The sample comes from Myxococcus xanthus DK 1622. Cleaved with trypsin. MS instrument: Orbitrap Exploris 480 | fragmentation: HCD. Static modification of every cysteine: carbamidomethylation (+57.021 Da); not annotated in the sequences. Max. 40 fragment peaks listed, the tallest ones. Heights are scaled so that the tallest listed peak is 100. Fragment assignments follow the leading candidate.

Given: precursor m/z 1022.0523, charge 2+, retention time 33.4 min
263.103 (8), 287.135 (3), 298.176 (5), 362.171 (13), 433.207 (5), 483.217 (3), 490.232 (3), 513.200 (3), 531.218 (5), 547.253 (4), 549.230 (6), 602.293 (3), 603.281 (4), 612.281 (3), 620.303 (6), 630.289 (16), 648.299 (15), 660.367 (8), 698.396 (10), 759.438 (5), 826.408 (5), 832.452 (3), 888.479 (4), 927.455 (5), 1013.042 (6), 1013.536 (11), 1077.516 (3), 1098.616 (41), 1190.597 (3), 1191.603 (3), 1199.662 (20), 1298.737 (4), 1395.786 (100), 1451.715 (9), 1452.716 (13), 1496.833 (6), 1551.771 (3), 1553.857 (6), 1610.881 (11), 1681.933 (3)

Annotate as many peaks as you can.
y6 660.367
y7 759.438
y8 888.479
y10 1098.616
y11 1199.662
y12 1298.737
y13 1395.786
y13 2+ 698.396
y14 1496.833
y15 1553.857
y16 1610.881
b2 263.103
b3 362.171
b4 433.207
b5 490.232
b6 547.253
b7 648.299
y17-H2O 2+ 832.452
b7-H2O 630.289
b9-H2O 826.408
b10-H2O 927.455
a7 620.303
precursor-H2O 2+ 1013.042
precursor-NH3 2+ 1013.536
AGGT internal 287.135
TPV internal 298.176

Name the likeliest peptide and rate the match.
#1 FDVAGGTPVTPIEVSGEVLR, very likely

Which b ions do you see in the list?
b2, b3, b4, b5, b6 and b7.